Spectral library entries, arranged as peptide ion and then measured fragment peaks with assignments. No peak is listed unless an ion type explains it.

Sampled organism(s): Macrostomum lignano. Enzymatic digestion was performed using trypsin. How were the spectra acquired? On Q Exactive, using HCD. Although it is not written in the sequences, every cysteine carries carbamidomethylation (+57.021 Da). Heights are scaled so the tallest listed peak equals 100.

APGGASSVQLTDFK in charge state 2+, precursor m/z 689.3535
101.0713 16 imm. Q
120.0809 64 imm. F
129.1022 60 y1-H2O
130.0863 25 y1-NH3
141.1021 100 a2
147.1126 51 y1
169.0971 49 b2
212.1028 40 internal PGG
226.1182 18 b3
255.1448 26 a4
283.1396 55 b4
294.1807 71 y2
326.1823 19 a5
354.1764 15 b5
370.1714 12 internal PGGAS
409.2075 17 y3
510.2556 26 y4
623.3389 20 y5
653.8344 53 y13 2+
751.3964 17 y6
850.4680 14 y7
937.4975 17 y8
1024.5302 31 y9
1095.5637 10 y10
1152.5914 16 y11
1209.6079 60 y12
Estimated confidence: 99%

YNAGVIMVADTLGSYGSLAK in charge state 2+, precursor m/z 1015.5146
129.1026 17 y1-H2O
136.0759 100 imm. Y
147.1128 14 y1
186.0873 21 internal NA
200.1399 10 y2-H2O
218.1503 18 y2
228.1347 28 internal AGV
243.1091 32 internal NAG
245.1316 11 internal IM
250.1186 11 a2
261.0872 13 b2-NH3
270.1812 10 internal GVI
278.1137 72 b2
313.2236 6 y3-H2O
331.2346 9 y3
341.2186 8 internal AGVI
342.1772 49 internal NAGV
349.1510 30 b3
389.1460 45 b4-NH3
406.1724 34 b4
418.2660 13 y4
475.2877 36 y5
477.2457 32 a5
488.2146 38 b5-NH3
505.2408 34 b5
590.3292 8 a6
601.3010 14 b6-NH3
618.3242 10 b6
638.3524 28 y6
725.3842 28 y7
732.3398 10 b7-NH3
749.3673 8 b7
782.4058 50 y8
895.4856 15 y9
996.5380 35 y10
1111.5652 31 y11
1182.6024 67 y12
1281.6703 38 y13
1412.7112 35 y14
1525.7943 31 y15
1681.8745 7 y17
Estimated confidence: 99%

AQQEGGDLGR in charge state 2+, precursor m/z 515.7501
101.0715 42 imm. Q
102.0557 22 imm. E
112.0875 6 imm. R-NH3
158.0926 15 y1-NH3
172.1083 6 a2
175.1191 39 y1
183.0766 69 b2-NH3
200.1032 91 b2
215.1153 5 y2-NH3
230.0776 5 internal GGD
230.1140 5 internal QE-CO
232.1405 34 y2
240.0980 21 internal QE-H2O
257.1251 6 internal QQ
258.1097 13 internal QE
311.1350 5 b3-NH3
328.1621 14 b3
345.2242 73 y3
407.1964 16 y8-H2O 2+
574.2948 100 y6
685.3257 7 y7-H2O
703.3384 60 y7
813.3877 19 y8-H2O
814.3712 37 y8-NH3
831.3968 78 y8
942.4301 22 y9-NH3
Estimated confidence: 99%

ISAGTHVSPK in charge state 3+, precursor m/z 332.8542
110.0719 66 imm. H
129.1026 100 y1-H2O
130.0866 24 y1-NH3
147.1130 42 y1
157.0977 4 y3-H2O 2+
173.1287 24 a2
201.1233 15 b2
216.0980 13 internal SAG
226.1555 34 y2-H2O
244.1660 64 y2
284.1657 17 y5 2+
296.1357 28 internal GTH
324.1667 16 internal HVS
331.1979 75 y3
363.2002 16 y7 2+
367.1710 5 internal AGTH
389.7127 5 y8-H2O 2+
395.2050 26 internal GTHV
398.7193 14 y8 2+
412.2584 5 y4-H2O
425.2137 5 internal THVS
430.2672 27 y4
442.2347 5 y9 2+
567.3282 22 y5
668.3728 7 y6
707.3824 7 y7-H2O
725.3949 55 y7
796.4277 5 y8
Estimated confidence: 99%

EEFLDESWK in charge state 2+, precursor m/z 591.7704
102.0555 9 a1
120.0812 100 imm. F
129.1027 13 y1-H2O
130.0865 7 y1-NH3
147.1131 10 y1
159.0920 11 imm. W
229.1193 2 internal LD
231.0979 21 a2
233.1649 27 internal FL-CO
241.0822 7 b2-H2O
259.0931 8 b2
261.1603 3 internal FL
277.1187 3 internal EF
332.1094 3 internal DES
333.1922 10 y2
376.1866 3 internal FLD
388.1501 8 b3-H2O
420.2248 12 y3
531.2592 3 y4-H2O
549.2677 8 y4
664.2938 23 y5
777.3781 15 y6
924.4434 9 y7
Estimated confidence: 99%